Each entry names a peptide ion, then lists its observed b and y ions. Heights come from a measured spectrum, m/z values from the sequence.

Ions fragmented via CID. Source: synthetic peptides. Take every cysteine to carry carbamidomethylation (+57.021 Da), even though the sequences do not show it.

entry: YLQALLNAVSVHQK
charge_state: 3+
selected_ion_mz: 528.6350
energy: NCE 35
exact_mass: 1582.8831
data:
  275.171: 2  # y2
  277.155: 17  # b2
  299.669: 1  # y5^2
  349.203: 1  # y6^2
  405.213: 6  # b3
  412.230: 2  # y3
  441.743: 3  # y8^2
  476.250: 2  # b4
  498.285: 10  # y9^2
  511.299: 2  # y4
  554.827: 10  # y10^2
  589.334: 2  # b5
  590.346: 32  # y11^2
  598.331: 5  # y5
  654.375: 100  # y12^2
  655.367: 90  # b12^2
  697.399: 3  # y6
  702.419: 2  # b6
  710.917: 8  # y13^2
  887.499: 1  # b8

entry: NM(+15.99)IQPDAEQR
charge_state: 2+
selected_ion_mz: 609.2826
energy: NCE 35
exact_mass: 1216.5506
data:
  262.086: 25  # b2
  303.178: 3  # y2
  375.170: 19  # b3
  432.220: 3  # y3
  503.257: 39  # y4
  552.261: 3  # y9^2
  600.281: 5  # b5
  618.284: 2  # y5
  715.308: 100  # b6
  786.345: 2  # b7
  843.396: 28  # y7
  915.388: 2  # b8
  956.480: 23  # y8
  1043.446: 1  # b9

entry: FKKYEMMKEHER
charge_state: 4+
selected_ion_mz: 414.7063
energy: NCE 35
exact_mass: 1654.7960
data:
  175.119: 12  # y1
  221.114: 13  # y3^2
  276.171: 16  # b2
  277.138: 6  # y6^3
  284.168: 5  # b4^2
  285.635: 4  # y4^2
  304.162: 14  # y2
  320.156: 1  # b7^3
  320.818: 9  # y7^3
  348.689: 6  # b5^2
  349.683: 17  # y5^2
  362.854: 3  # b8^3
  363.832: 6  # y8^3
  404.266: 22  # b3
  405.868: 8  # b9^3
  441.220: 22  # y3
  451.555: 37  # b10^3
  460.885: 33  # y10^3
  480.723: 48  # y7^2
  494.569: 6  # b11^3
  503.583: 100  # y11^3
  543.777: 10  # b8^2
  545.244: 17  # y8^2
  567.329: 3  # b4
  570.263: 22  # y4
  608.299: 6  # b9^2
  626.776: 18  # y9^2
  676.828: 1  # b10^2
  690.824: 19  # y10^2
  696.372: 3  # b5
  698.358: 8  # y5
  827.412: 1  # b6
  829.398: 3  # y6
  958.453: 1  # b7

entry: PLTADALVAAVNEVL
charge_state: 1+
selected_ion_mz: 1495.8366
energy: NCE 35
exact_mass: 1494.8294
data:
  498.256: 7  # b5
  569.293: 4  # b6
  682.377: 9  # b7
  781.445: 21  # b8
  814.467: 2  # y8
  852.483: 21  # b9
  923.520: 36  # b10
  998.588: 2  # y10
  1022.588: 37  # b11
  1136.631: 11  # b12
  1184.652: 2  # y12
  1265.674: 63  # b13
  1364.742: 100  # b14

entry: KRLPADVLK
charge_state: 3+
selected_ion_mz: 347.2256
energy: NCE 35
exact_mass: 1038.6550
data:
  147.113: 5  # y1
  248.174: 4  # b4^2
  260.197: 3  # y2
  283.692: 2  # b5^2
  321.695: 3  # y6^2
  341.206: 100  # b6^2
  359.265: 5  # y3
  390.740: 5  # b7^2
  398.287: 9  # b3
  447.282: 8  # b8^2
  456.287: 35  # y8^2
  474.292: 7  # y4
  545.329: 2  # y5

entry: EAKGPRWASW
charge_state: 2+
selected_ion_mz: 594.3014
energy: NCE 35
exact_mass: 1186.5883
data:
  201.087: 1  # b2
  205.097: 20  # y1
  292.129: 32  # y2
  329.182: 3  # b3
  363.166: 3  # y3
  386.203: 8  # b4
  413.222: 1  # b7^2
  430.214: 4  # y7^2
  448.741: 3  # b8^2
  483.256: 32  # b5
  492.257: 44  # b9^2
  494.262: 89  # y8^2
  529.780: 73  # y9^2
  549.246: 7  # y4
  639.357: 5  # b6
  705.347: 2  # y5
  802.399: 30  # y6
  825.437: 3  # b7
  859.421: 100  # y7
  896.474: 17  # b8
  983.506: 17  # b9
  987.516: 5  # y8

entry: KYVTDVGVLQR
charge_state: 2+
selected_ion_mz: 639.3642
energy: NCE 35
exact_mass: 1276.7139
data:
  286.679: 2  # y5^2
  292.166: 11  # b2
  303.178: 5  # y2
  391.234: 18  # b3
  393.727: 1  # y7^2
  416.262: 22  # y3
  492.282: 7  # b4
  493.785: 2  # y9^2
  515.330: 10  # y4
  572.352: 74  # y5
  575.317: 4  # y10^2
  607.309: 41  # b5
  671.420: 80  # y6
  706.377: 23  # b6
  763.398: 4  # b7
  786.447: 39  # y7
  862.467: 11  # b8
  887.495: 100  # y8
  975.551: 6  # b9
  986.563: 96  # y9
  1103.609: 6  # b10
  1149.626: 78  # y10